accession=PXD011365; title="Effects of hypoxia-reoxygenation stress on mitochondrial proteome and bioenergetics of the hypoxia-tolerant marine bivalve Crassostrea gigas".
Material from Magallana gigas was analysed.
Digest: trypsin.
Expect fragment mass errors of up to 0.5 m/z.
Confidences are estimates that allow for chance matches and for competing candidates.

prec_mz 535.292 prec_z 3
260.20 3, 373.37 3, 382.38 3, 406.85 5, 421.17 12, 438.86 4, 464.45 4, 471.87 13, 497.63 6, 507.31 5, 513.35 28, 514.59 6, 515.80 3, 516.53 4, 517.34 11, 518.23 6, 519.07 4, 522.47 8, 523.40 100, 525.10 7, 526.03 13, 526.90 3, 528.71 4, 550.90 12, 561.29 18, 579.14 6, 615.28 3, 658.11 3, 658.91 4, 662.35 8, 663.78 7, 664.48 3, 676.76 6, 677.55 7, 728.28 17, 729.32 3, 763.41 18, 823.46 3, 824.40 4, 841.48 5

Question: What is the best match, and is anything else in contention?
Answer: MQLLEIITTPETSK
Assignment confidence: 99%

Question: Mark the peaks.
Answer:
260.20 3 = b2, 373.37 3 = ?, 382.38 3 = y7²⁺, 406.85 5 = ?, 421.17 12 = b7²⁺, 438.86 4 = y8²⁺, 464.45 4 = ?, 471.87 13 = b8²⁺, 497.63 6 = ?, 507.31 5 = ?, 513.35 28 = b9-H2O²⁺, 514.59 6 = ?, 515.80 3 = ?, 516.53 4 = ?, 517.34 11 = ?, 518.23 6 = ?, 519.07 4 = ?, 522.47 8 = b9²⁺, 523.40 100 = ?, 525.10 7 = ?, 526.03 13 = ?, 526.90 3 = ?, 528.71 4 = ?, 550.90 12 = y10-H2O²⁺, 561.29 18 = y5, 579.14 6 = ?, 615.28 3 = b5, 658.11 3 = ?, 658.91 4 = ?, 662.35 8 = y6, 663.78 7 = ?, 664.48 3 = ?, 676.76 6 = ?, 677.55 7 = ?, 728.28 17 = ?, 729.32 3 = ?, 763.41 18 = y7, 823.46 3 = b7-H2O, 824.40 4 = ?, 841.48 5 = b7

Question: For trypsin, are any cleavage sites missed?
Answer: There are none.

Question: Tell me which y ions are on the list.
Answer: y5, y6, y7 and y8.

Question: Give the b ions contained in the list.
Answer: b2, b5, b7, b8 and b9.

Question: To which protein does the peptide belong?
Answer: Trifunctional enzyme subunit alpha, mitochondrial (CGI_10023439, K1QSX8), residues 1882 to 1895 (other genes whose proteins hold it: 4).